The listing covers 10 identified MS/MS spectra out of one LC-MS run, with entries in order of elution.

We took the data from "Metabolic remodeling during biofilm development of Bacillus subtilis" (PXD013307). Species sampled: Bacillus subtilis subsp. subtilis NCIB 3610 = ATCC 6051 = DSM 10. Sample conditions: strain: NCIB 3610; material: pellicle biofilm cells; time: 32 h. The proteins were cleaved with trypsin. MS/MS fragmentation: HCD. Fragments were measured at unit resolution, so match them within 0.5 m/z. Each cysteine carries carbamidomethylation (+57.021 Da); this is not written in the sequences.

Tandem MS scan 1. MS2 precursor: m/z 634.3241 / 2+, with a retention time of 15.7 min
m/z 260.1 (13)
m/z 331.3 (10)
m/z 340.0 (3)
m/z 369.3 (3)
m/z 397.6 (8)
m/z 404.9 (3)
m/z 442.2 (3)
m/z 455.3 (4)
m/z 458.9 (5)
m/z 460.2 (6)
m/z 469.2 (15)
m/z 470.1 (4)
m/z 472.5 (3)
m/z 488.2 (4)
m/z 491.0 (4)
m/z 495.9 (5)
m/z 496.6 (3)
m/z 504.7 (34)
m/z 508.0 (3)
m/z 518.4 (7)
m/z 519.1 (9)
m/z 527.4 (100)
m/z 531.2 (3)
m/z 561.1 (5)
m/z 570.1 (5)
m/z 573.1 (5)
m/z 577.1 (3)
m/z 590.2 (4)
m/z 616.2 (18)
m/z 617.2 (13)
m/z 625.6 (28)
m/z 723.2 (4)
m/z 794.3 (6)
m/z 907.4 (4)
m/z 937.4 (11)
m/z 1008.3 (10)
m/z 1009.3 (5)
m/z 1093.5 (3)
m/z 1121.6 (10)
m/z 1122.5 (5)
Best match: VDHRDNAEALK
ID confidence: 0.99
Intensity explained: 67%
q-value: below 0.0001
Protein match: Formyltetrahydrofolate deformylase (purU, O34990)
Taxon: Bacillus subtilis
Measured neutral mass: 1266.634 Da
Labelled peaks: 260.1 (y(2)+), 331.3 (y(3)+), 460.2 (y(4)+), 531.2 (y(5)+), 458.9 (y(8)++), 527.4 (y(9)++), 508.0 (b(4)+), 937.4 (b(8)+), 469.2 (b(8)++), 1008.3 (b(9)+), 504.7 (b(9)++), 1121.6 (b(10)+), 442.2 (y(4)-H2O+), 1093.5 (a(10)+), 625.6 (prec-H2O++), 1009.3 (b(9)+ isotope), 1122.5 (b(10)+ isotope)

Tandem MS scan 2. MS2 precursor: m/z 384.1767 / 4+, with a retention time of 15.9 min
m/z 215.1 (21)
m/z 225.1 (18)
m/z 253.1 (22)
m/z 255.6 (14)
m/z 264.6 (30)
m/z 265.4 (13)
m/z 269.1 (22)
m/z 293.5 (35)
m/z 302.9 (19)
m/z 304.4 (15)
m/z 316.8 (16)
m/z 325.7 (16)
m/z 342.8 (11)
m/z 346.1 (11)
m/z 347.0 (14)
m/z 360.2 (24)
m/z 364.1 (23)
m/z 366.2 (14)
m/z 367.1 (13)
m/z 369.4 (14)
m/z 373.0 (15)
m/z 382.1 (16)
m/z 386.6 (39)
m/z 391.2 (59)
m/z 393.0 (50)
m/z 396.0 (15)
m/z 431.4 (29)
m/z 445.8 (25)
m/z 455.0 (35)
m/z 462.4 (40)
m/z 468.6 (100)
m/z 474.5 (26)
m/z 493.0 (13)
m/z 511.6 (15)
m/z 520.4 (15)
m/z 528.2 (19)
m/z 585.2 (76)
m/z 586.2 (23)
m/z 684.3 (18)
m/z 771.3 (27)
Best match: IEDHMHSVGHSER
ID confidence: 0.99
Intensity explained: 45%
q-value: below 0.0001
Protein match: Valine--tRNA ligase (valS, Q05873)
Taxon: Bacillus subtilis
Measured neutral mass: 1532.678 Da
Labelled peaks: 391.2 (y(3)+), 528.2 (y(4)+), 264.6 (y(4)++), 585.2 (y(5)+), 684.3 (y(6)+), 342.8 (y(6)++), 771.3 (y(7)+), 386.6 (y(7)++), 455.0 (y(8)++), 520.4 (y(9)++), 393.0 (y(10)+++), 382.1 (b(6)++), 225.1 (b(2)-H2O+), 215.1 (a(2)+), 586.2 (y(5)+ isotope)

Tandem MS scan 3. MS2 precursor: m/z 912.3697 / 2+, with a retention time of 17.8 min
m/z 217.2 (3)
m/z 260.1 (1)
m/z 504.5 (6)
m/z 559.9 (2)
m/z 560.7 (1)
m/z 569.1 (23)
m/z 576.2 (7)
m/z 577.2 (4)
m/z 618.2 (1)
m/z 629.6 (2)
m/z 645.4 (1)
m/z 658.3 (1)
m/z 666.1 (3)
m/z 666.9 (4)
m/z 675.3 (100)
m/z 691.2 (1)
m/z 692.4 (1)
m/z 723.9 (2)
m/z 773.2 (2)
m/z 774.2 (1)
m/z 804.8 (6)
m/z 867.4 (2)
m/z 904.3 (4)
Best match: SESGDPDECRDQCLR
ID confidence: 0.90
Intensity explained: 82%
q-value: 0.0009
Protein match: L-Lysine--8-amino-7-oxononanoate transaminase (bioK, P53555)
Taxon: Bacillus subtilis
Measured neutral mass: 1822.725 Da
Labelled peaks: 576.2 (y(4)+), 691.2 (y(5)+), 504.5 (y(7)++), 569.1 (y(8)++), 675.3 (y(10)++), 804.8 (y(13)++), 217.2 (b(2)+)

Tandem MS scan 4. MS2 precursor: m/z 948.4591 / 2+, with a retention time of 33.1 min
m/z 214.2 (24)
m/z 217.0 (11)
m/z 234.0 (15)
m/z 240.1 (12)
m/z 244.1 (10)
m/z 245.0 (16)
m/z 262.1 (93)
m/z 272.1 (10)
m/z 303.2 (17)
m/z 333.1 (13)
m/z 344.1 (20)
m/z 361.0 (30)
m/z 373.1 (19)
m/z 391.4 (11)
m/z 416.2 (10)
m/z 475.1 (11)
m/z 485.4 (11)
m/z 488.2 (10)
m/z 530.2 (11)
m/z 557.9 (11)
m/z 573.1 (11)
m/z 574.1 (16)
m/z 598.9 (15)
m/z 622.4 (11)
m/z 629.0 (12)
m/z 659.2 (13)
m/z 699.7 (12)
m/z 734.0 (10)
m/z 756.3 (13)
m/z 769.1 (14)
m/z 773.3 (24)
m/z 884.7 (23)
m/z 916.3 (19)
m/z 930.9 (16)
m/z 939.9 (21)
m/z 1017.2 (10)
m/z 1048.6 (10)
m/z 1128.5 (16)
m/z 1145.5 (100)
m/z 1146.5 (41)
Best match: FNVNM(ox)EPFQNENIRK
ID confidence: 0.99
Intensity explained: 60%
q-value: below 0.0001
Protein match: Dipeptide-binding protein DppE (dppE, P26906)
Taxon: Bacillus subtilis
Measured neutral mass: 1894.904 Da
Labelled peaks: 303.2 (y(2)+), 416.2 (y(3)+), 530.2 (y(4)+), 659.2 (y(5)+), 773.3 (y(6)+), 1048.6 (y(8)+), 1145.5 (y(9)+), 262.1 (b(2)+), 361.0 (b(3)+), 475.1 (b(4)+), 756.3 (y(6)-NH3+), 1128.5 (y(9)-NH3+), 244.1 (b(2)-H2O+), 245.0 (b(2)-NH3+), 344.1 (b(3)-NH3+), 234.0 (a(2)+), 333.1 (a(3)+), 1146.5 (y(9)+ isotope)

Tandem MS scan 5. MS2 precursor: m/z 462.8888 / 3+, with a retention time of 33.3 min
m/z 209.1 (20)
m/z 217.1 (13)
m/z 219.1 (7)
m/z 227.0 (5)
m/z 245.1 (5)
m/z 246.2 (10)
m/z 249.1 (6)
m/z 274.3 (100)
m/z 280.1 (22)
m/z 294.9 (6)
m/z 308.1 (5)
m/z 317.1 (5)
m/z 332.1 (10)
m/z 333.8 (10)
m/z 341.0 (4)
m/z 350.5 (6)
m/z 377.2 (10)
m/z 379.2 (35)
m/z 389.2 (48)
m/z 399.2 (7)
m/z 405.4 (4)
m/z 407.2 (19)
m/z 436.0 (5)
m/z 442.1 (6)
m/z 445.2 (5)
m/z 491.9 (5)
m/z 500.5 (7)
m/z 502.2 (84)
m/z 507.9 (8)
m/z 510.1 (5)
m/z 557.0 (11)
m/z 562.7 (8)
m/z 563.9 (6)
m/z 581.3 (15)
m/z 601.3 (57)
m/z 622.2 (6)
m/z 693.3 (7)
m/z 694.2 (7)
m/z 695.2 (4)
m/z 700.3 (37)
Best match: DEQHAIANMMVK
ID confidence: 0.90
Intensity explained: 13%
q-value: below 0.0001
Protein match: Uncharacterized protein YmfJ (ymfJ, O31768)
Taxon: Bacillus subtilis
Measured neutral mass: 1385.645 Da
Labelled peaks: 246.2 (y(2)+), 377.2 (y(3)+), 622.2 (y(5)+), 693.3 (y(6)+), 507.9 (y(9)++), 245.1 (b(2)+), 510.1 (b(4)+), 581.3 (b(5)+), 227.0 (b(2)-H2O+), 217.1 (a(2)+)

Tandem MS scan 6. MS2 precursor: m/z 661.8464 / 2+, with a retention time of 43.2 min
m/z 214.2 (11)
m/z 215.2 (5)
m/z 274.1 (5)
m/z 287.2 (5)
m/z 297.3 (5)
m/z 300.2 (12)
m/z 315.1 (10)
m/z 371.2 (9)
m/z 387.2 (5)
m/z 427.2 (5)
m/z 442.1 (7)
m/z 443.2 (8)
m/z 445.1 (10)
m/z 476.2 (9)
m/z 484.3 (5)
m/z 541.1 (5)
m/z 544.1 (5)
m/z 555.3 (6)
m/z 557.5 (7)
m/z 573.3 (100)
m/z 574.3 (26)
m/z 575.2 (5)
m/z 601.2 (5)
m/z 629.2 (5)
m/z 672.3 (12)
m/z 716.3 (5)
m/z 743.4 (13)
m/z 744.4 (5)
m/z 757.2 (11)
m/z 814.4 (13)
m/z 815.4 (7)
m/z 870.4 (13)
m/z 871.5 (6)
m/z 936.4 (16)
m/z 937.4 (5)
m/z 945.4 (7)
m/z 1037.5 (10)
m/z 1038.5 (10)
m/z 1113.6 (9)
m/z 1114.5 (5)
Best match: GDLTGYDVELIK
ID confidence: 0.90
Intensity explained: 14%
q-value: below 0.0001
Protein match: L-cystine-binding protein TcyK (tcyK, O34852)
Taxon: Bacillus subtilis
Measured neutral mass: 1321.678 Da
Labelled peaks: 601.2 (y(5)+), 716.3 (y(6)+), 936.4 (y(8)+), 1037.5 (y(9)+), 387.2 (b(4)+), 484.3 (y(4)-H2O+), 427.2 (b(5)-NH3+), 937.4 (y(8)+ isotope)

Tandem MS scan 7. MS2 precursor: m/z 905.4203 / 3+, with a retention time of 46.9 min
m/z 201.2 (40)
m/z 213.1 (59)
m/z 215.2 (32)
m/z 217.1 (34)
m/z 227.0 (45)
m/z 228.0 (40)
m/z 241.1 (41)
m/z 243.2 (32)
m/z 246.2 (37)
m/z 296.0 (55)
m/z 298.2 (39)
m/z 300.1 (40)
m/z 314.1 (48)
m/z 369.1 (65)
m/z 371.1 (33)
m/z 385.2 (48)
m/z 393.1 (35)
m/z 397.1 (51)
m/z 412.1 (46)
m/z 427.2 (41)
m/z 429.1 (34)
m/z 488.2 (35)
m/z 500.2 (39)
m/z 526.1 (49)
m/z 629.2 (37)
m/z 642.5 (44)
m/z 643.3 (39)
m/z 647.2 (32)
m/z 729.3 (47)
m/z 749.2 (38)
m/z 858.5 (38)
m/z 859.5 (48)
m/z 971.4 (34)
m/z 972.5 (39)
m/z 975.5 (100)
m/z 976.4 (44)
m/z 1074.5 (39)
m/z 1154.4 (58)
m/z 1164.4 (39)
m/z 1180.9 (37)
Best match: AESETEESEPEPDPSEIEIQEIVK
ID confidence: 0.90
Intensity explained: 17%
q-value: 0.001
Protein match: Stage VI sporulation protein D (spoVID, P37963)
Taxon: Bacillus subtilis
Measured neutral mass: 2713.239 Da
Labelled peaks: 246.2 (y(2)+), 488.2 (y(4)+), 729.3 (y(6)+), 858.5 (y(7)+), 971.4 (y(8)+), 749.2 (y(13)++), 201.2 (b(2)+), 647.2 (b(6)+)

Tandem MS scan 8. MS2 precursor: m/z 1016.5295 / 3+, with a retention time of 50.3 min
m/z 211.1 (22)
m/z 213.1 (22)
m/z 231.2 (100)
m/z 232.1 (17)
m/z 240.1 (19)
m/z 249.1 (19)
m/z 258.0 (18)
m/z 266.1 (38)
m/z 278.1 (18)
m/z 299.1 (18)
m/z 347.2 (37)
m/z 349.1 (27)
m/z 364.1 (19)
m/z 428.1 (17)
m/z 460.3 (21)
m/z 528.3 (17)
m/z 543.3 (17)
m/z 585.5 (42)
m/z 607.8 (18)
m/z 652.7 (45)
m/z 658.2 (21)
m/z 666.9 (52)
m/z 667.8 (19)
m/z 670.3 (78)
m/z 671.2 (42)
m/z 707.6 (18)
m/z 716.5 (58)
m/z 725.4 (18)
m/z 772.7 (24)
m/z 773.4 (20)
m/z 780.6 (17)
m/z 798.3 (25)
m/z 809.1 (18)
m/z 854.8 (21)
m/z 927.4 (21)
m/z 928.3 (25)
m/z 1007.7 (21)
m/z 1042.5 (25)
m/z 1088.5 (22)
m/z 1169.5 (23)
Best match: KHPNSFSWANYVLYQGIDEKPLIAEK
ID confidence: 0.99
Intensity explained: 54%
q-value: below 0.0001
Protein match: Uncharacterized protein (zpaJ, S5DPU9)
Taxon: Bacillus subtilis
Measured neutral mass: 3046.567 Da
Labelled peaks: 347.2 (y(3)+), 460.3 (y(4)+), 670.3 (y(6)+), 927.4 (y(8)+), 1042.5 (y(9)+), 809.1 (y(14)++), 928.3 (y(24)+++), 266.1 (b(2)+), 528.3 (b(9)++), 1169.5 (b(10)+), 585.5 (b(10)++), 666.9 (b(11)++), 716.5 (b(12)++), 772.7 (b(13)++), 854.8 (b(14)++), 258.0 (y(2)-H2O+), 249.1 (b(2)-NH3+), 798.3 (b(7)+ or y(7)+), 671.2 (y(6)+ isotope)

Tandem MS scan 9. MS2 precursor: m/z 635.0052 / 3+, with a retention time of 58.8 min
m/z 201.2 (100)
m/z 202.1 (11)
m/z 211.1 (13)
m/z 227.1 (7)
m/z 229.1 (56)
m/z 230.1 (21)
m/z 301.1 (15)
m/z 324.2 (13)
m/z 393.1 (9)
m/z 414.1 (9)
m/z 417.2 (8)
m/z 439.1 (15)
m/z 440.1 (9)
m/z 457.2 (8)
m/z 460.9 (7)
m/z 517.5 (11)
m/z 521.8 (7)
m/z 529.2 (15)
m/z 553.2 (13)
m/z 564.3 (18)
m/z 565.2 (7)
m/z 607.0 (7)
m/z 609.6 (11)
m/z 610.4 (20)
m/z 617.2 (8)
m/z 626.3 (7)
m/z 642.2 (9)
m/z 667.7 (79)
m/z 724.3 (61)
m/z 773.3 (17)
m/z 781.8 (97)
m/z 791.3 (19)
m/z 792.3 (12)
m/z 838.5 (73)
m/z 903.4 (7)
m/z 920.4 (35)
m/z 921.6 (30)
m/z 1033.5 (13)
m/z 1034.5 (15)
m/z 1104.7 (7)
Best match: EVLDIDNAIENIFNKR
ID confidence: 0.99
Intensity explained: 69%
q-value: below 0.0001
Protein match: Alkaline phosphatase 3 (phoB, P19405)
Taxon: Bacillus subtilis
Measured neutral mass: 1901.994 Da
Labelled peaks: 417.2 (y(3)+), 564.3 (y(4)+), 791.3 (y(6)+), 920.4 (y(7)+), 460.9 (y(7)++), 1033.5 (y(8)+), 517.5 (y(8)++), 1104.7 (y(9)+), 609.6 (y(10)++), 667.7 (y(11)++), 724.3 (y(12)++), 781.8 (y(13)++), 229.1 (b(2)+), 457.2 (b(4)+), 903.4 (y(7)-NH3+), 211.1 (b(2)-H2O+), 324.2 (b(3)-H2O+), 439.1 (b(4)-H2O+), 201.2 (a(2)+), 773.3 (y(6)-H2O+ or y(13)-NH3++), 565.2 (y(4)+ isotope), 792.3 (y(6)+ isotope)

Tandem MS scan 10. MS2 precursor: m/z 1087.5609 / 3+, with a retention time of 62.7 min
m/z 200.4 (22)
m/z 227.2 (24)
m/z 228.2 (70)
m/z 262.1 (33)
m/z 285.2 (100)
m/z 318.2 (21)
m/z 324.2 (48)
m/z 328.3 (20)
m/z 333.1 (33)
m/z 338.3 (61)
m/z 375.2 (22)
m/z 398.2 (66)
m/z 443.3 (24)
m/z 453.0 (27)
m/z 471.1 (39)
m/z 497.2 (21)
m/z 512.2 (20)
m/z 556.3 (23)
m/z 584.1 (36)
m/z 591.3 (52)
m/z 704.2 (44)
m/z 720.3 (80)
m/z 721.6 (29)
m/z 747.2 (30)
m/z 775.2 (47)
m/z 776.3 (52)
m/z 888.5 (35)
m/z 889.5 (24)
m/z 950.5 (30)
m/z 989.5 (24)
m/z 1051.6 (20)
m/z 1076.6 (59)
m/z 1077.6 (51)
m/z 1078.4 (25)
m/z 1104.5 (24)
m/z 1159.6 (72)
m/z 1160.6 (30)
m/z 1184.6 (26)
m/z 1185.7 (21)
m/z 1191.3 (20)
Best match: EGHFLYIDEINMAKPETLPILNGVLDYR
ID confidence: 0.90
Intensity explained: 29%
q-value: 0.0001
Protein match: Uncharacterized protein YojN (yojN, O31850)
Taxon: Bacillus subtilis
Measured neutral mass: 3259.661 Da
Labelled peaks: 338.3 (y(2)+), 453.0 (y(3)+), 333.1 (y(5)++), 1159.6 (y(10)+), 324.2 (b(3)+), 471.1 (b(4)+), 584.1 (b(5)+), 747.2 (b(6)+), 1104.5 (b(9)+), 1051.6 (b(18)++), 227.2 (y(3)++ or b(4)-H2O++), 1160.6 (y(10)+ isotope)